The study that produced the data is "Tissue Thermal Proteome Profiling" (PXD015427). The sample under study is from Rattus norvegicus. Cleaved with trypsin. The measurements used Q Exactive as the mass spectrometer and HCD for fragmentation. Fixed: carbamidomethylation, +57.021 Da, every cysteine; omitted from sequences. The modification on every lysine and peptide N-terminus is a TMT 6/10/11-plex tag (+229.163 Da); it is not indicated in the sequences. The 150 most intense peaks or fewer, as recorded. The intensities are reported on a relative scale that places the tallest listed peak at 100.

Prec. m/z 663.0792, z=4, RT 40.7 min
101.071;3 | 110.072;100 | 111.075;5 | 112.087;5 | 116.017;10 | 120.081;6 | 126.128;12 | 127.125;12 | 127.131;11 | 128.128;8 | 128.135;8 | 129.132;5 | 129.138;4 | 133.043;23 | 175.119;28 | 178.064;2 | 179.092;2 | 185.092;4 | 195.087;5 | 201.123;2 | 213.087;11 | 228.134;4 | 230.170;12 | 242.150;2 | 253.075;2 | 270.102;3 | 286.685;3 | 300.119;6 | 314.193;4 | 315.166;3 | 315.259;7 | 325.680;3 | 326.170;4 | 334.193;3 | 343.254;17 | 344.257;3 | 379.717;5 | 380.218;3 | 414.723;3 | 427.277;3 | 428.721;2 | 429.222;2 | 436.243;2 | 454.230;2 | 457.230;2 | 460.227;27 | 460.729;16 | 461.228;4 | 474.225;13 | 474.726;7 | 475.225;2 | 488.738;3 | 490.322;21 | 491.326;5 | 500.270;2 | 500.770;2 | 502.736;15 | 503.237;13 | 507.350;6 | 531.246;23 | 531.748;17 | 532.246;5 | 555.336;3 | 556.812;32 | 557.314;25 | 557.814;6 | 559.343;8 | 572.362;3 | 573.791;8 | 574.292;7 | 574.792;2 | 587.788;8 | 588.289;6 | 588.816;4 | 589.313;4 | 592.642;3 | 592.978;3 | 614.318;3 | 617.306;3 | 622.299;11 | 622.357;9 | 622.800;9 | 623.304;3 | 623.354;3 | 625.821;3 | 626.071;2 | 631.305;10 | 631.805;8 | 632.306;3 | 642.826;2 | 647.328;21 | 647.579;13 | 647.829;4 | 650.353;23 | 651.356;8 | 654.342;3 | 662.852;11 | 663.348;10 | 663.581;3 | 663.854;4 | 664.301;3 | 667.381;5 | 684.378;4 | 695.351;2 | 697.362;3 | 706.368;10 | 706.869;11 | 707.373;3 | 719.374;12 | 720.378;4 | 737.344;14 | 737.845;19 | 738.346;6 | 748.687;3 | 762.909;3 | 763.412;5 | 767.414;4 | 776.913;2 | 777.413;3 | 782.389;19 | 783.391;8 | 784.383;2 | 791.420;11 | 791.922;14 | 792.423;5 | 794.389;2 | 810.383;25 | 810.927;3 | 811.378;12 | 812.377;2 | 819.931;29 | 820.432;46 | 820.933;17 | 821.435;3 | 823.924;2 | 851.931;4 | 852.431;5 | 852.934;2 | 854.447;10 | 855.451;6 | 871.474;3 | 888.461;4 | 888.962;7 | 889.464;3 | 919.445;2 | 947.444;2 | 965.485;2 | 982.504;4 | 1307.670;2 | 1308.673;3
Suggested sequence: IFCCHGGLSPDLQSM[Oxidation]EQIRR, probability 0.99
Precursor mass error: +2.0 ppm
Matched intensity: 68%
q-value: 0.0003
Residues the ladder does not order: P10-D11, L12-E16, Q17-R19
Marked peaks: 175.119 (y1 +R); 572.362 (y4 +QIR); 286.685 (y4 2+); 588.816 (y9 2+); 851.931 (y15 2+); 343.254 (b1 +I); 490.322 (b2 +F); 650.353 (b3 +C); 810.383 (b4 +C); 947.444 (b5 +H); 474.225 (b5 2+); 502.736 (b6 2+ +G); 531.246 (b7 2+ +G); 587.788 (b8 2+ +L); 631.305 (b9 2+ +S); 737.344 (b11 2+ +PD); 314.193 (y2-NH3); 427.277 (y3-NH3); 555.336 (y4-NH3); 684.378 (y5-NH3); 871.474 (y7-CH4SO); 556.812 (y9-CH4SO 2+); 819.931 (y15-CH4SO 2+); 622.299 (b9-H2O 2+); 315.259 (a1); 622.357 (a3); 782.389 (a4); 919.445 (a5); 185.092 (int(SP)); 195.087 (int(HG)); 201.123 (int(LS)); 213.087 (int(PD)); 228.134 (int(GGL)); 242.150 (int(LQ)); 300.119 (int(SPD)); 315.166 (int(GGLS)); 326.170 (int(PDL)); 454.230 (int(PDLQ)); 101.071 (Q immonium); 110.072 (H immonium); 112.087 (R-NH3 immonium); 120.081 (F immonium); 133.043 (C(cam) immonium); 230.170 (cleaved tag); 126.128 (reporter ion); 127.125 (reporter ion); 127.131 (reporter ion); 128.128 (reporter ion); 128.135 (reporter ion); 129.132 (reporter ion); 129.138 (reporter ion); 111.075 (H immonium isotope); 344.257 (b1 isotope); 474.726 (b5 2+ isotope); 475.225 (b5 2+ 2nd isotope); 491.326 (b2 isotope); 503.237 (b6 2+ isotope); 531.748 (b7 2+ isotope); 532.246 (b7 2+ 2nd isotope); 557.314 (y9-CH4SO 2+ isotope); 557.814 (y9-CH4SO 2+ 2nd isotope); 588.289 (b8 2+ isotope); 589.313 (y9 2+ isotope); 622.800 (b9-H2O 2+ isotope); 623.304 (b9-H2O 2+ 2nd isotope); 631.805 (b9 2+ isotope); 632.306 (b9 2+ 2nd isotope); 651.356 (b3 isotope); 737.845 (b11 2+ isotope); 738.346 (b11 2+ 2nd isotope); 783.391 (a4 isotope); 820.432 (y15-CH4SO 2+ isotope); 820.933 (y15-CH4SO 2+ 2nd isotope); 821.435 (y15-CH4SO 2+ 3rd isotope); 852.431 (y15 2+ isotope); 852.934 (y15 2+ 2nd isotope)